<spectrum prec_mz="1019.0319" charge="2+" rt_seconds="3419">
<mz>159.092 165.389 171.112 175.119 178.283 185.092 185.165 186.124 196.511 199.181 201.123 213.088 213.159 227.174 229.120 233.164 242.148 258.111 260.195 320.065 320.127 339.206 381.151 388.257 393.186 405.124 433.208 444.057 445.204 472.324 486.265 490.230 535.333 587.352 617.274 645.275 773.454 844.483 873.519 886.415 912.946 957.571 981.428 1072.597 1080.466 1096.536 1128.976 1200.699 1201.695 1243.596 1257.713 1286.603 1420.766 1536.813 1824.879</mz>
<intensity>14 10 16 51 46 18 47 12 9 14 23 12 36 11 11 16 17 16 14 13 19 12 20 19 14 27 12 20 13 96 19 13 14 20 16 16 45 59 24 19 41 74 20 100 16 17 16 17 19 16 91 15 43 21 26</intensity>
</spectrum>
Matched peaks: 175.119 [y1], 185.165 [a2], 186.124 [int(GK)], 199.181 [int(LL-CO)], 201.123 [int(LS)], 213.159 [b2], 227.174 [int(LL)], 405.124 [int(SSDD)], 472.324 [y4], 587.352 [y5], 617.274 [b6], 773.454 [y7], 844.483 [y8], 912.946 [y17 2+], 957.571 [y9], 1072.597 [y10], 1080.466 [b10], 1200.699 [y11], 1201.695 [y11 isotope], 1257.713 [y12], 1420.766 [y13], 1824.879 [y17]
Peptide: VLSSDDYGKDLASVN[Deamidated]ALLR
Est. probability: 0.99
Alternatives: none
Formula: C88H145N23O32
Error: +3.3 ppm

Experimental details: Protease for the digest: trypsin. Data acquired on Orbitrap Fusion Lumos.